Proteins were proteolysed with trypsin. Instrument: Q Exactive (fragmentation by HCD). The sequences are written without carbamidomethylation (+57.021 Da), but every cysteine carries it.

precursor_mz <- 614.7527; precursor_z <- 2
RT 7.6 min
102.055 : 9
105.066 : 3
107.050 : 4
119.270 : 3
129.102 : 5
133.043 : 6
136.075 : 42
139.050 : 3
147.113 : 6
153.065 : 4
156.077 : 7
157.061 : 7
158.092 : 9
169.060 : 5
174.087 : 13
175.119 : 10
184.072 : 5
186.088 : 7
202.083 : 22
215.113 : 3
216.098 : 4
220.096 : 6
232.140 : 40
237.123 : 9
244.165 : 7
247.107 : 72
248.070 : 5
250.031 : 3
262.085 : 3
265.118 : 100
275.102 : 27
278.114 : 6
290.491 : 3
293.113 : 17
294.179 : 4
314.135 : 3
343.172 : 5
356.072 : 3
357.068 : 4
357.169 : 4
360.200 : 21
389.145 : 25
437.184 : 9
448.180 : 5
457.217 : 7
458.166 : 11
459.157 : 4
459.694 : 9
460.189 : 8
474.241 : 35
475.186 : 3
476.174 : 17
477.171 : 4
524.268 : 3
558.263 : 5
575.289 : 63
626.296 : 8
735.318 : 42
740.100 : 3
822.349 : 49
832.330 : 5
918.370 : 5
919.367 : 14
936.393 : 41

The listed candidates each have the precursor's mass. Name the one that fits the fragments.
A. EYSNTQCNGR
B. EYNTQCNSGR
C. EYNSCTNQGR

Candidate C. Matched b and y ions by option: 5 for A, 5 for B and 9 for C.

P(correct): 0.99
Identified fragments: 175.119 [y1] | 232.140 [y2] | 360.200 [y3] | 474.241 [y4] | 575.289 [y5] | 735.318 [y6] | 822.349 [y7] | 936.393 [y8] | 293.113 [b2] | 158.092 [y1-NH3] | 215.113 [y2-NH3] | 343.172 [y3-NH3] | 457.217 [y4-NH3] | 558.263 [y5-NH3] | 919.367 [y8-NH3] | 459.694 [y8-H2O 2+] | 460.189 [y8-NH3 2+] | 275.102 [b2-H2O] | 389.145 [b3-H2O] | 476.174 [b4-H2O] | 102.055 [a1] | 265.118 [a2] | 174.087 [int(NS-CO)] | 184.072 [int(NS-H2O)] | 186.088 [int(QG)] | 202.083 [int(NS)] | 216.098 [int(TN)] | 248.070 [int(SC)] | 262.085 [int(CT)] | 278.114 [int(YN)] | 133.043 [immonium C(cam)] | 136.075 [immonium Y]